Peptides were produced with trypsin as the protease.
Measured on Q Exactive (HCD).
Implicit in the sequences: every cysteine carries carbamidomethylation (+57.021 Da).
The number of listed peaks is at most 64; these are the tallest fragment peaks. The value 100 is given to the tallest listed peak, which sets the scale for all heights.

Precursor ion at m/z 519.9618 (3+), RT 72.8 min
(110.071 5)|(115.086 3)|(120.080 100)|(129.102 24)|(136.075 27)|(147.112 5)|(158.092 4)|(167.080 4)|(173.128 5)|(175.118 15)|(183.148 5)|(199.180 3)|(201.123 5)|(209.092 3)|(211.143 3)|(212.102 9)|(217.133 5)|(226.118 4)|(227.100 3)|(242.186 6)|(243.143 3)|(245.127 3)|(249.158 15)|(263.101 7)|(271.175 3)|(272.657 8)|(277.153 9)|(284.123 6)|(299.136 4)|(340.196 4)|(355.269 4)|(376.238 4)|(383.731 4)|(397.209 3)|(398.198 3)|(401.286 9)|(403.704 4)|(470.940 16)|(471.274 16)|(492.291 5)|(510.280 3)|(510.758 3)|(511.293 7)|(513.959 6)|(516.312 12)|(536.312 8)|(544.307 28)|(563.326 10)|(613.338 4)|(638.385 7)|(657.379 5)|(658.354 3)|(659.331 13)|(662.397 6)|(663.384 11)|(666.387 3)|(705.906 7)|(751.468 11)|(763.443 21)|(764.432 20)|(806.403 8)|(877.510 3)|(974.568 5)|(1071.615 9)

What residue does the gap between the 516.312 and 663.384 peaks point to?
The gap equals 147.072 and corresponds to phenylalanine (F), which has a residue mass of 147.068.

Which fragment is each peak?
{"y1+ +R": 175.118, "y3+ +II": 401.286, "y4+ +D": 516.312, "y5+ +F": 663.384, "y6+ +T": 764.432, "y7+ +L": 877.510, "y8+ +P": 974.568, "y9+ +P": 1071.615, "y9++": 536.312, "y11++ +NK": 657.379, "y12++ +P": 705.906, "y12+++": 470.940, "b2+ +FP": 245.127, "y1-NH3+": 158.092, "y2-NH3+": 271.175, "a2+": 217.133, "precursor-H2O+++": 513.959, "int(PNK)": 340.196, "immonium F": 120.080, "y12+++ isotope": 471.274}

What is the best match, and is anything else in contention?
FPNKPPLTFDIIR, probability 99%